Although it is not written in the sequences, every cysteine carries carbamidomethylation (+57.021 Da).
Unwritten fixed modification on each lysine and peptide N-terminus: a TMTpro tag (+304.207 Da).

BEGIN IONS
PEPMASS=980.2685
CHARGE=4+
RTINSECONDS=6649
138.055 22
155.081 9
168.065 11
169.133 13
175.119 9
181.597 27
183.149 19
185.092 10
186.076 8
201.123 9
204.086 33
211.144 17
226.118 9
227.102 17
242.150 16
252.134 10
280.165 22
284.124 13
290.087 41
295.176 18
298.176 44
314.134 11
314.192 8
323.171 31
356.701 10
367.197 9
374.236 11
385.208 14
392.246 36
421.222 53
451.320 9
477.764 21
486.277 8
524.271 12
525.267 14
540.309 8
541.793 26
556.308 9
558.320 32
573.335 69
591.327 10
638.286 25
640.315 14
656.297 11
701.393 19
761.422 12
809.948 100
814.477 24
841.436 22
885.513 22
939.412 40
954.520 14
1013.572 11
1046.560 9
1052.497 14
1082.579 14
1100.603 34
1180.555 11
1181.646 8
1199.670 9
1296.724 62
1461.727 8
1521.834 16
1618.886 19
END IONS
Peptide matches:
1. SPS[+79.9663]PGELQVLSPLSPLSPEPPGAPVSQALQPTSLR (prob. 0.90)
2. S[+79.9663]PSPGELQVLSPLSPLSPEPPGAPVSQALQPTSLR (prob. 0.10)
Too few site-determining ions to place the modification firmly.
Mods: phosphorylation on S3
Theoretical neutral mass: 3917.0512 Da
Precursor error: -1.6 ppm
Intensity explained: 71%
Bond coverage: 16 of 34
Source protein: Synaptopodin 2-like protein (Synpo2l, Q8BWB1)
Position in protein: 92-126
Organism: Mus musculus
Precursor neutral mass: 3917.045 Da
Order not fixed by the main ion series: P2-S3, P4-E6, V9-E19, P21-A23, P31-L34
Annotated peaks (first sequence): {"y16 2+": 809.948, "y5": 573.335, "y12": 1296.724, "int. LSP": 298.176, "b6": 939.412, "b1": 392.246, "y10": 1100.603, "b3-H3PO4": 558.320, "int. PPGA": 323.171, "b3-H2O": 638.286, "y7": 814.477, "int. LSP-H2O": 280.165, "b6-H3PO4": 841.436, "y8": 885.513, "y16": 1618.886, "y6": 701.393, "int. PL-CO": 183.149, "int. PL": 211.144, "int. PE": 227.102, "y15": 1521.834, "int. LQ": 242.150, "b7-H3PO4": 954.520, "int. SPLS": 385.208, "b7": 1052.497, "int. PGELQ": 525.267, "b8-H3PO4": 1082.579, "int. PGE": 284.124, "int. PLSPE": 524.271, "y15 2+": 761.422, "y9": 1013.572, "b8": 1180.555, "b3": 656.297, "int. SPE": 314.134, "int. PPG": 252.134, "int. SP": 185.092, "y1": 175.119, "int. LS": 201.123, "int. QP": 226.118, "y5-NH3": 556.308, "int. PG": 155.081, "y11": 1199.670, "b9-H3PO4": 1181.646, "b11-H2O": 1461.727}

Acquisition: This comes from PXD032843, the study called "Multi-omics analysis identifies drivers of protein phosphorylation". The origin of the sample is Mus musculus. Sample conditions: strain: Collaborative Cross strains (mixed in multiplex); material: heart; treatment: fasted 6 hours; extract: Fe-NTA phosphopeptide enrichment; multiplexed samples: male and female mice of 58 Collaborative Cross strains plus pooled reference. Protease used: trypsin. The technique used to fragment the peptides was HCD.